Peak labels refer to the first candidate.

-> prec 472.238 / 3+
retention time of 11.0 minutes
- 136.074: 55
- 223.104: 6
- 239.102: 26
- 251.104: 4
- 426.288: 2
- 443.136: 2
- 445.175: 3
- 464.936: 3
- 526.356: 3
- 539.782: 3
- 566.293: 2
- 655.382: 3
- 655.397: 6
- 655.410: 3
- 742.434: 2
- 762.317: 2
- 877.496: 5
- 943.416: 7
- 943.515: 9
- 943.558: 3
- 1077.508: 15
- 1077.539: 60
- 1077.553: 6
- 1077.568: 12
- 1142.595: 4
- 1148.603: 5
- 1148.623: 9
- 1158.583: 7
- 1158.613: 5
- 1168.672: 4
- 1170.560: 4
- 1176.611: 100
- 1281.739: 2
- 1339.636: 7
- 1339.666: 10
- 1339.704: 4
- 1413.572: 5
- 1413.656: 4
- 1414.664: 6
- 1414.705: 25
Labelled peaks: y2+ +YG 239.102, b4+ 526.356, b5+ +E 655.382, b6+ +S 742.434, b9+ +YGD 1077.539, b10+ +V 1176.611, b11+ +Y 1339.666, b10-H2O+ 1158.583, a10+ 1148.603, p+ 1414.705, internal SY 251.104, immonium Y 136.074
Suggested sequence: RKIQESYGDVYG [secure, 98%]
PTMs: none
Monoisotopic mass: 1413.6888 Da
Protein: Plasma membrane calcium-transporting ATPase 1 (ATP2B1, P20020)
Position in protein: 47-58
Species: Homo sapiens

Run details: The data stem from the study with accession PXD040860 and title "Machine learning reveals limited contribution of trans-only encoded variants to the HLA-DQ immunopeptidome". Taxonomy: Homo sapiens. Sample details: run type: fraction series; strain: IHW09061; material: HLA-homozygous B lymphoblastoid cells; medium: RPMI with 15% fetal bovine serum and sodium pyruvate; extract: HLA-DQ-bound peptides (SPVL3 antibody affinity eluate); fraction: RP-HPLC fraction 17. No protease was used to prepare these peptides. MS/MS acquired on TripleTOF 5600.